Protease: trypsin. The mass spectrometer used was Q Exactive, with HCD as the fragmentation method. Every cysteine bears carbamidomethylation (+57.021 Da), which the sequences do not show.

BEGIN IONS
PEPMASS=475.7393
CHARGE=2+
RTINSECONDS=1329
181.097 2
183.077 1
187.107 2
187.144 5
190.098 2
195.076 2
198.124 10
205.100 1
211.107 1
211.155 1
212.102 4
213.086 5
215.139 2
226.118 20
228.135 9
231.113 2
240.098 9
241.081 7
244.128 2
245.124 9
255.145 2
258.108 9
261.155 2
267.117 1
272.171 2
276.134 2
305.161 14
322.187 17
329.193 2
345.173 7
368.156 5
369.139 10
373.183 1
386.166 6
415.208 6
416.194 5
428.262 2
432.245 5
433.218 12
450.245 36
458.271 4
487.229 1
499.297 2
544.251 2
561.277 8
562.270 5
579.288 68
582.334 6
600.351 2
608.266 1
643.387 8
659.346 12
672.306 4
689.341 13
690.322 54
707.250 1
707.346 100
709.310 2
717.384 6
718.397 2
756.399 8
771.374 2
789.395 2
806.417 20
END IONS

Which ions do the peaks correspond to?
187.107 = int(SV) | 226.118 = b3-H2O+ | 228.135 = int(VQ) | 240.098 = int(QE-H2O) | 244.128 = b3+ | 258.108 = int(QE) | 276.134 = int(QF) | 305.161 = y2-NH3+ | 322.187 = y2+ | 345.173 = y5-H2O++ | 368.156 = int(QEQ-H2O) | 386.166 = int(QEQ) | 433.218 = y3-NH3+ | 450.245 = y3+ | 561.277 = y4-H2O+ | 579.288 = y4+ | 689.341 = y5-H2O+ | 690.322 = y5-NH3+ | 707.346 = y5+ | 789.395 = y6-NH3+ | 806.417 = y6+

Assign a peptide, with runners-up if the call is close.
GSVQEQFR (firm, 99%)

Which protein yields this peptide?
EF-hand domain-containing family member C2 (LMXM_25_1460, E9AXM7), residues 700 to 707.

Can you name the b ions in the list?
b3.

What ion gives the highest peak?
That's y5+ at m/z 707.346, in other words the last 5 residues (QEQFR), charge 1+.